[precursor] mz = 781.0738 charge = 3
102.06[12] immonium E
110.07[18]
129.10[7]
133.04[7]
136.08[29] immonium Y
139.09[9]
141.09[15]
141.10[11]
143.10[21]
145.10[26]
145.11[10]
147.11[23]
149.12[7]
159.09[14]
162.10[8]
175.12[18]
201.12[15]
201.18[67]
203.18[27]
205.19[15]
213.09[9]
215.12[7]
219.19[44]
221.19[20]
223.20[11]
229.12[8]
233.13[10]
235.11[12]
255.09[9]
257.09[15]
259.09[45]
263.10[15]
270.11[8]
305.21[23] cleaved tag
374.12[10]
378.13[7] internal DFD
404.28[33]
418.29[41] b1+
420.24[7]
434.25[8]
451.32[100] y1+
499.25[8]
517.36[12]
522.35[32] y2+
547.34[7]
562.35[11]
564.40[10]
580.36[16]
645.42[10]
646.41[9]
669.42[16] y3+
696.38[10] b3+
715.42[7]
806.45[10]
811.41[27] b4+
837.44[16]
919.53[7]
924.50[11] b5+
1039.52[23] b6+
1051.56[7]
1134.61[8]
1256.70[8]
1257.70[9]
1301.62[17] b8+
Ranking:
* (itraq8)-LYDDIDFDIEEFAK(itraq8) (99%)
Modifications: an iTRAQ 8-plex tag on the N-terminus and an iTRAQ 8-plex tag on K14
Calculated monoisotopic mass: 2340.1987 Da
Error: +0.4 ppm
Intensity explained: 32%
Protein's organism: Homo sapiens
Measured neutral mass: 2340.200 Da
Stretches of unproven order: Y2-D3, F7-D8, I9-E11

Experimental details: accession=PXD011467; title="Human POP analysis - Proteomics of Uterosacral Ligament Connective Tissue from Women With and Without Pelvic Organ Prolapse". Sample: Homo sapiens. Sample conditions: material: uterosacral ligament connective tissue. The protein sample was treated with trypsin for digestion. Instrument | Q Exactive.